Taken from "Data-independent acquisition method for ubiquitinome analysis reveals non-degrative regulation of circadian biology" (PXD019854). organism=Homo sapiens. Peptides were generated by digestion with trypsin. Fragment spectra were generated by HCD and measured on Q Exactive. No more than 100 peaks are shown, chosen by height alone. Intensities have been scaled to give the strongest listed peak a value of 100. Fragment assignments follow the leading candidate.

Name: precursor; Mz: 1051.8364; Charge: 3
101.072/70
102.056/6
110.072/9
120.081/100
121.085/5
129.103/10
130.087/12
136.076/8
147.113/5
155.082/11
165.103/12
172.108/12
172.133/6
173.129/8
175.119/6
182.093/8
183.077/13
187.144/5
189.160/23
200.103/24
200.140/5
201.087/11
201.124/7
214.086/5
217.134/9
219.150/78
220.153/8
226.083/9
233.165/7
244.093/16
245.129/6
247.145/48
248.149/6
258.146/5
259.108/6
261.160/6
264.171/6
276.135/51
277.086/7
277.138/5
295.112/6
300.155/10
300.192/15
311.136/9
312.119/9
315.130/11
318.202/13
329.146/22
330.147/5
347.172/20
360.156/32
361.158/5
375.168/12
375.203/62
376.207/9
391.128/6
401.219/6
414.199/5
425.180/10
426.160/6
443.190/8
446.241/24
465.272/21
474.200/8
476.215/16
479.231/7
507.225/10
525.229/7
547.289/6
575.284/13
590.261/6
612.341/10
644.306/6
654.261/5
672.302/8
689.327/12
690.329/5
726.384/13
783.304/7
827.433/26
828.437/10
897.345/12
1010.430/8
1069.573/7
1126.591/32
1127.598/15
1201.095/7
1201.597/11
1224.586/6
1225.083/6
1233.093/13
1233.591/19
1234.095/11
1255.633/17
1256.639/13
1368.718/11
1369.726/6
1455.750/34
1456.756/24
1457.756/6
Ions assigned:
175.119  y1 +R
726.384  y5
1069.573  y8 +KTN
1126.591  y9 +G
1255.633  y10 +E
1368.718  y11 +L
1455.750  y12 +S
1233.093  y20^2+
247.145  b2 +VF
375.203  b3 +Q
446.241  b4 +A
575.284  b5 +E
689.327  b6 +N
1201.095  y20-CH4SO^2+
1224.586  y20-NH3^2+
672.302  b6-NH3
219.150  a2
300.155  int(LEG)
311.136  int(QAE-H2O)
315.130  int(AEN)
329.146  int(QAE)
347.172  int(FQA)
360.156  int(PFD)
391.128  int(M(ox)EN)
474.200  int(NPFD)
476.215  int(FQAE)
507.225  int(PFDF)
101.072  Imm-Q
102.056  Imm-E
120.081  Imm-F
121.085  Imm-F M+1
220.153  a2 M+1
248.149  b2 M+1
330.147  int(QAE) M+1
361.158  int(PFD) M+1
376.207  b3 M+1
690.329  b6 M+1
1127.598  y9 M+1
1201.597  y20-CH4SO^2+ M+1
1225.083  y20-NH3^2+ M+1
1233.591  y20^2+ M+1
1234.095  y20^2+ M+2
1256.639  y10 M+1
1369.726  y11 M+1
1456.756  y12 M+1
1457.756  y12 M+2
Matches:
- VFQAENPFDFM(ox)ENISLEGKTNFFEKR - 98%
Mods: oxidation on M11
Molecular formula: C143H209N35O44S
Backbone bonds with an ion: 12 of 25
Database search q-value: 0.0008
Protein: Ribonucleoside-diphosphate reductase subunit M2 B (RRM2B, Q7LG56)
Location: 302-327
Precursor neutral mass: 3152.487 Da
Residues whose order the peaks leave open: V1-F2, P7-I14, K19-N21, F22-K25